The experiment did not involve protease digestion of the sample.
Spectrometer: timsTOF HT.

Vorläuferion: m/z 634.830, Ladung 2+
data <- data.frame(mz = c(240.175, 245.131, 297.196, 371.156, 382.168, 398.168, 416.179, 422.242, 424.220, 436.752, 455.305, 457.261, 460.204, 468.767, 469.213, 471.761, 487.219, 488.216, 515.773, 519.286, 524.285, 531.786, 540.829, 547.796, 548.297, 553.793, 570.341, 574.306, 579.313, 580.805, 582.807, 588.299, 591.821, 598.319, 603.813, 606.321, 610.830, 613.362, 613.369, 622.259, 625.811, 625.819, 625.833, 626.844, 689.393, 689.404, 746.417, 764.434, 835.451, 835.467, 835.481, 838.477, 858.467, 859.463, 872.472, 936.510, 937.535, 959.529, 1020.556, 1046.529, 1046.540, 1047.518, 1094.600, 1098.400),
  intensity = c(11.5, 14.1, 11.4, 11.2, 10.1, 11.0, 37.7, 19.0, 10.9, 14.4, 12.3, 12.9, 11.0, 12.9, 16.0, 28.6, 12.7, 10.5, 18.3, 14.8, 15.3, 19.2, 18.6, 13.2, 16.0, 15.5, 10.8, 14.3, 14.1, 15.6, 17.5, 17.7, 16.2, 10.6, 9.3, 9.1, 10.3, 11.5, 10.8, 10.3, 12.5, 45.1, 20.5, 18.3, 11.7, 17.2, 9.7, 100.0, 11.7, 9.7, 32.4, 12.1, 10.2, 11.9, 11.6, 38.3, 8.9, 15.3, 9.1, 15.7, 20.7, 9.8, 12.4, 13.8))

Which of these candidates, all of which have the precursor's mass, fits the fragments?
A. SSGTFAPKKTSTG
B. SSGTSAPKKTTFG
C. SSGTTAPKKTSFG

C

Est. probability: 99%
Identified fragments: 764.43 [y7], 625.82 [prec-H2O 2+], 936.51 [y9], 416.18 [b5-H2O], 1046.54 [b11], 588.30 [b12-H2O 2+], 582.81 [y12-NH3 2+], 548.30 [y11 2+ 13C], 959.53 [b10], 519.29 [y10 2+], 547.80 [y11 2+], 468.77 [y9 2+], 487.22 [b6-H2O], 1094.60 [y11], 858.47 [b9], 746.42 [y7-H2O], 835.47 [y8], 1020.56 [y10-NH3]